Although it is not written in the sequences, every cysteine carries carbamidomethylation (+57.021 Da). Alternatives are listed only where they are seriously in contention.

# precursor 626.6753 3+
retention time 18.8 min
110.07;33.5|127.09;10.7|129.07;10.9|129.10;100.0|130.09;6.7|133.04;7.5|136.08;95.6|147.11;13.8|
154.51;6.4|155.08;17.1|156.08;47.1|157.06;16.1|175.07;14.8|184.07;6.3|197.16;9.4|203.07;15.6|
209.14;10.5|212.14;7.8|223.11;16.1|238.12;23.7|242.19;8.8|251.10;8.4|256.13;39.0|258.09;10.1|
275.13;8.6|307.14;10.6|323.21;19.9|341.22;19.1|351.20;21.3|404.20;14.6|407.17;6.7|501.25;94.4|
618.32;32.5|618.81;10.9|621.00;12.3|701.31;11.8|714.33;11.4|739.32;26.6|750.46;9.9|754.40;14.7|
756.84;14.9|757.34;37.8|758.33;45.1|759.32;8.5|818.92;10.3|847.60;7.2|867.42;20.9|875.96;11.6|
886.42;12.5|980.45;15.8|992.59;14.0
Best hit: KIEPRGPTIKPCPPCK
Confidence: confident
Modified residues: only the fixed ones; Formula: C82H140N24O22S2; Monoisotopic mass: 1877.0015 Da; Error: +1.3 ppm; Observed mass: 1877.004 Da; Residues the ladder does not order: K1-I2, P4-I9, P11-C12
Peak identities:
- 147.11: y(1)
- 307.14: y(2)
- 404.20: y(3)
- 501.25: y(4)
- 758.33: y(6)
- 886.42: y(7)
- 754.40: y(13)++
- 818.92: y(14)++
- 242.19: b(2)
- 992.59: b(9)
- 129.10: y(1)-H2O
- 130.09: y(1)-NH3
- 618.81: y(11)-H2O++
- 621.00: precursor-NH3+++
- 238.12: internal GPT-H2O
- 256.13: internal GPT
- 133.04: Imm-C(cam)

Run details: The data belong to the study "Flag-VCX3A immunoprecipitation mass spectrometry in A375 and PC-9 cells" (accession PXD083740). The sample under study is from Homo sapiens. The sample: material: nuclear extract; genotype: doxycycline-inducible 3xFlag-VCX3A; extract: anti-Flag immunoprecipitate. Digest: trypsin. Acquisition details: instrument Q Exactive HF, fragmentation HCD.